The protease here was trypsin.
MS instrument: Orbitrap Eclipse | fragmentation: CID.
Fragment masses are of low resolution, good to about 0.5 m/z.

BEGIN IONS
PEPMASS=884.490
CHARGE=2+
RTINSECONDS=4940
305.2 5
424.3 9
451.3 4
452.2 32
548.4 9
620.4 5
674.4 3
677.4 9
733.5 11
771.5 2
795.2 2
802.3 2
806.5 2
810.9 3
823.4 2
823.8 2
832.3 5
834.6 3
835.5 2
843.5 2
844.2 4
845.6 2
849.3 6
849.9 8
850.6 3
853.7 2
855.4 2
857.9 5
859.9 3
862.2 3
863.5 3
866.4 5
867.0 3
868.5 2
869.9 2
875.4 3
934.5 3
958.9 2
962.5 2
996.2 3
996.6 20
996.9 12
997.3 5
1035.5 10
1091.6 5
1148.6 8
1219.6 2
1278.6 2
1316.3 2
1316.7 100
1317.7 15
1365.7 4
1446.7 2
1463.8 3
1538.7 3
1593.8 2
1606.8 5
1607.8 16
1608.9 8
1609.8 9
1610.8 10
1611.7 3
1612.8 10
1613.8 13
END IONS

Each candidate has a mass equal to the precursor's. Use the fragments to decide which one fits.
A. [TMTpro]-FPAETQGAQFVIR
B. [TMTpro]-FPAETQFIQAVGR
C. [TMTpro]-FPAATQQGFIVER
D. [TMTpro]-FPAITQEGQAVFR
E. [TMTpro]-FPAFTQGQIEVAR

D
The matched b and y ions number 9 for A, 7 for B, 8 for C, 15 for D and 8 for E.

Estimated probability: 0.99
Assignments:
| m/z | ion |
|---|---|
| 305.2 | y(2)-NH3 |
| 424.3 | a(1) |
| 452.2 | b(1) |
| 677.4 | y(6) |
| 733.5 | b(4) |
| 834.6 | b(5) |
| 934.5 | y(8) |
| 962.5 | b(6) |
| 1035.5 | y(9) |
| 1091.6 | b(7) |
| 1219.6 | y(11) |
| 1316.7 | y(12) |
| 1317.7 | y(12) M+1 |
| 1446.7 | b(11) |
| 1593.8 | b(12) |